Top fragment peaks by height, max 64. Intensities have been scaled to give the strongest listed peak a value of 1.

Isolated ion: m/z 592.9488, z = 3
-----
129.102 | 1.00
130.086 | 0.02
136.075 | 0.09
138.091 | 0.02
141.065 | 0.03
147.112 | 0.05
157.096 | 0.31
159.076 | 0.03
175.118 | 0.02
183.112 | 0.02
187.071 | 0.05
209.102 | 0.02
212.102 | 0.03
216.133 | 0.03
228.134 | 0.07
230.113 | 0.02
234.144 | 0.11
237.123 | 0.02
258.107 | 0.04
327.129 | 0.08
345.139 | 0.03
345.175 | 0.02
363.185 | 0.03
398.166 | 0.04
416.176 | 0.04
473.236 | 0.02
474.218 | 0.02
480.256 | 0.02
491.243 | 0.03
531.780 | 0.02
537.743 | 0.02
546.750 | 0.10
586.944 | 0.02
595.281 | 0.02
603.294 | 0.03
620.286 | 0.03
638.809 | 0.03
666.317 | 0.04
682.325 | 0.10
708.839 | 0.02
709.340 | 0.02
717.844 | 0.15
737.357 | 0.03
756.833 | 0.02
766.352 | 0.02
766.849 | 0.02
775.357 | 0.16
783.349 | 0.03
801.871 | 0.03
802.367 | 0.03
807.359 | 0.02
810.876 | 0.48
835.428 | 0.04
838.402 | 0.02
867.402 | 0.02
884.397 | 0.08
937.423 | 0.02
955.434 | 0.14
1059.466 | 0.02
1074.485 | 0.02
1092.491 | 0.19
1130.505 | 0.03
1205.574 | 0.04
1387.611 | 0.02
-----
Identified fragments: 129.102 -> a(2), 130.086 -> y(1)-NH3, 136.075 -> Imm-Y, 141.065 -> AS-H2O internal, 147.112 -> y(1), 157.096 -> b(2), 159.076 -> AS internal, 187.071 -> AD internal, 209.102 -> HA internal, 212.102 -> ASA-H2O internal, 216.133 -> y(2)-H2O, 228.134 -> b(3), 230.113 -> ASA internal, 234.144 -> y(2), 237.123 -> y(4)-H2O++, 258.107 -> EQ internal, 327.129 -> QES-H2O internal, 345.139 -> QES internal, 345.175 -> y(3)-H2O, 363.185 -> y(3), 473.236 -> y(4)-H2O, 474.218 -> y(4)-NH3, 491.243 -> y(4), 537.743 -> y(9)-H2O++, 546.750 -> y(9)++, 586.944 -> p-H2O+++, 603.294 -> y(10)++, 620.286 -> y(5), 638.809 -> y(11)++, 682.325 -> y(12)++, 708.839 -> y(13)-H2O++, 709.340 -> y(13)-H2O++ M+1, 717.844 -> y(13)++, 766.352 -> y(14)-H2O++, 766.849 -> y(14)-NH3++, 775.357 -> y(14)++, 783.349 -> y(6), 801.871 -> y(15)-H2O++, 802.367 -> y(15)-NH3++, 807.359 -> b(16)-NH3++, 810.876 -> y(15)++, 884.397 -> y(7), 937.423 -> y(8)-H2O, 955.434 -> y(8), 1074.485 -> y(9)-H2O, 1092.491 -> y(9), 1205.574 -> y(10)
Possible peptides:
1) GVADASAIHATYEQESK [firm]
Calculated mass: 1775.8326 Da | Explained intensity: 90% | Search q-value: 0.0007 | Protein match: Putative rhomboid family protein (NVIE_029200, A0A060HNY9) | Position in protein: 276-292 | Protein's organism: Nitrososphaera viennensis | Observed mass: 1775.825 Da | Residues whose order the peaks leave open: G1-V2

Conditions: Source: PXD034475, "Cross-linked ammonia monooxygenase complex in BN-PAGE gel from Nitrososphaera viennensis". The sample derives from Nitrososphaera viennensis EN76. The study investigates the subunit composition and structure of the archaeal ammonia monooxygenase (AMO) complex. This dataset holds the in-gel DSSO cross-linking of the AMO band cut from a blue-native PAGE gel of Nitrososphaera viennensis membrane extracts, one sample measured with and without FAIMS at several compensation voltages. Experimental condition: strain: EN76; material: membrane protein complex (ammonia monooxygenase band); treatment: DSSO cross-linking; medium: freshwater medium with ammonium chloride and pyruvate, continuous culture; extract: DDM membrane extract, BN-PAGE band 7. For digestion, trypsin was used. Which instrument and fragmentation? Q Exactive HF and HCD.